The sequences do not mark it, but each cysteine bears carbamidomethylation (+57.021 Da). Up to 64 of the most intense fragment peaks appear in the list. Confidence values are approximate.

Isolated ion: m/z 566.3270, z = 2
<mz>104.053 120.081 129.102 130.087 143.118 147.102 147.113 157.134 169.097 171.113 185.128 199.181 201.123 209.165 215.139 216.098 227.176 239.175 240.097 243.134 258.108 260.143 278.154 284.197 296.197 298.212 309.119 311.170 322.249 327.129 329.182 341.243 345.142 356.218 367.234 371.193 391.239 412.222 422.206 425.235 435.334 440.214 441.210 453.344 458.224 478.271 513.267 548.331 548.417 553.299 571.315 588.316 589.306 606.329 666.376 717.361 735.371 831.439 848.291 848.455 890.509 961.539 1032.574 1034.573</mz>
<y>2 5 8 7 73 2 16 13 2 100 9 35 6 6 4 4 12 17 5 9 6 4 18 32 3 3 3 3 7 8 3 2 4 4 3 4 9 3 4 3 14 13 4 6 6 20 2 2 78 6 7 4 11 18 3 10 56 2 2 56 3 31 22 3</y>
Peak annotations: 104.053 is imm(M) | 129.102 is y1-H2O | 130.087 is y1-NH3 | 143.118 is a2 | 147.113 is y1 | 157.134 is AL-CO internal | 171.113 is b2 | 185.128 is AL internal | 199.181 is LL-CO internal | 201.123 is SL internal | 215.139 is LE-CO internal | 216.098 is QS internal | 227.176 is LL internal | 240.097 is EQ-H2O internal | 243.134 is LE internal | 258.108 is EQ internal | 260.143 is y2-H2O | 278.154 is y2 | 284.197 is b3 | 298.212 is ALL internal | 311.170 is QSL-H2O internal | 327.129 is EQS-H2O internal | 329.182 is QSL internal | 345.142 is EQS internal | 356.218 is LLE internal | 371.193 is LEQ internal | 391.239 is y3 | 458.224 is LEQS internal | 478.271 is y4 | 588.316 is y5-H2O | 589.306 is y5-NH3 | 606.329 is y5 | 717.361 is y6-H2O | 735.371 is y6 | 848.455 is y7 | 961.539 is y8 | 1032.574 is y9
Possible peptides:
1. VALLEQSLMK: 99%
Modified residues: none
Matched intensity: 75%
Cleavages seen: 9 of 9
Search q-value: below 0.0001

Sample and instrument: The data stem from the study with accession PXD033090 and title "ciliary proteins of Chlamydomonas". The sample is from Chlamydomonas reinhardtii. The sample: strain: 21gr (CC-1690, mt+); genotype: wild type; material: cilia. Proteolytic enzyme: trypsin. The fragmentation method was HCD, and the measurements were made on Q Exactive HF.